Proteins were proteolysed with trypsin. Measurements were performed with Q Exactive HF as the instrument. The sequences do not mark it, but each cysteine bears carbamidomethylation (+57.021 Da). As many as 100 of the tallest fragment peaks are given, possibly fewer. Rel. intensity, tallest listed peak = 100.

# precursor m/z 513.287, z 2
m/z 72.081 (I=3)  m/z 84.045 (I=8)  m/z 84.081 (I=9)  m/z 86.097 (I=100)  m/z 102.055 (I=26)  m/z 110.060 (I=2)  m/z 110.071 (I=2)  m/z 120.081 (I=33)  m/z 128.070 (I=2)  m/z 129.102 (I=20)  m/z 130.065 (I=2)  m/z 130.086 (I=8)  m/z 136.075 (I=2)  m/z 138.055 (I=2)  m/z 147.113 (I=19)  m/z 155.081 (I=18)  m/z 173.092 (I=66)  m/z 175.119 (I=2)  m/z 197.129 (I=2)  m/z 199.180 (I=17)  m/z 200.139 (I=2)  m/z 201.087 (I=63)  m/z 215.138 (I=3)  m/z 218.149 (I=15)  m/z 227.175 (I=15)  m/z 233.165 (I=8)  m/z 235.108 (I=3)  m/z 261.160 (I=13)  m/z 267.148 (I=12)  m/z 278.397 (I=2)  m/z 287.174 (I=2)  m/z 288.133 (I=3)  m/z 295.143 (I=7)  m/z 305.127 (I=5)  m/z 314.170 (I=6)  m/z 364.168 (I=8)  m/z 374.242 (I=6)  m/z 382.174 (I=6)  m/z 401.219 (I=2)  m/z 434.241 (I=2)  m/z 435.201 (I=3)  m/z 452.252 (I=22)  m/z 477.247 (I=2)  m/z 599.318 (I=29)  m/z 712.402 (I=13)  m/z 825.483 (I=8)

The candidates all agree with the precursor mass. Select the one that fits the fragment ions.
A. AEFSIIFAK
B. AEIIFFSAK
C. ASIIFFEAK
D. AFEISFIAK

The answer is B. How many b and y ions does each candidate match? 4 for A, 8 for B, 2 for C and 2 for D.

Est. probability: 0.99
Annotated peaks:
m/z 147.113: y1
m/z 218.149: y2
m/z 452.252: y4
m/z 599.318: y5
m/z 712.402: y6
m/z 825.483: y7
m/z 201.087: b2
m/z 314.170: b3
m/z 129.102: y1-H2O
m/z 130.086: y1-NH3
m/z 200.139: y2-H2O
m/z 287.174: y3-H2O
m/z 434.241: y4-H2O
m/z 173.092: a2
m/z 199.180: internal II-CO
m/z 227.175: internal II
m/z 233.165: internal IF-CO
m/z 235.108: internal FS
m/z 261.160: internal IF
m/z 267.148: internal FF-CO
m/z 295.143: internal FF
m/z 364.168: internal FFS-H2O
m/z 374.242: internal IIF
m/z 382.174: internal FFS
m/z 84.045: E-H2O immonium
m/z 84.081: K-NH3 immonium
m/z 86.097: L/I immonium
m/z 102.055: E immonium
m/z 120.081: F immonium